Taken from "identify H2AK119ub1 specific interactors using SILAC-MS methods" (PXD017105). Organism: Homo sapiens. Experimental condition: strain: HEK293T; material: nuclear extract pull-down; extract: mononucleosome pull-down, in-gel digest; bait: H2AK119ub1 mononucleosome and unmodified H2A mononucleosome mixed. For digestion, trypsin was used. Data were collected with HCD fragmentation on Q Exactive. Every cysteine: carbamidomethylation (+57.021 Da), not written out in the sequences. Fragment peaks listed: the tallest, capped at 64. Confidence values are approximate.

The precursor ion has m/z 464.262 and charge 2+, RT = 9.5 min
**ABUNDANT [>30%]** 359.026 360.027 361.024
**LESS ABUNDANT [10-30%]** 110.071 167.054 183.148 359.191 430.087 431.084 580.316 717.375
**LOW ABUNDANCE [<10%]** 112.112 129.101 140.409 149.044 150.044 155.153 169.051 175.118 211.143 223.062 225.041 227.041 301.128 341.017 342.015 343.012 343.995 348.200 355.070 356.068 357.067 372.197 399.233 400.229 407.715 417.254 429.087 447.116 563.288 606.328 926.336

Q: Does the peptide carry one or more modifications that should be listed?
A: Modifications to report: none.

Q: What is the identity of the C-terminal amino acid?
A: Residue: arginine (R).

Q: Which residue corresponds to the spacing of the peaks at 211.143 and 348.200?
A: Difference 137.057, in line with histidine (H) (residue mass 137.059).

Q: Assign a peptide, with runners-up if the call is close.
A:
  LPHYNKR	0.99

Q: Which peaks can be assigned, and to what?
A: {"110.071": "imm(H)", "175.118": "y1", "183.148": "a2", "211.143": "b2", "348.200": "b3", "359.191": "y5^2+", "400.229": "y3-NH3", "407.715": "y6^2+", "417.254": "y3", "563.288": "y4-NH3", "580.316": "y4", "717.375": "y5"}

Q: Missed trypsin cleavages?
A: Missed after K6; count 1.

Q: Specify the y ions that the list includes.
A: y1, y3, y4, y5 and y6.

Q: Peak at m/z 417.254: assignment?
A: The annotation at m/z 417.254 is y3, which stands for the last 3 residues (NKR), charge 1+.

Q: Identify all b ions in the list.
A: b2 and b3.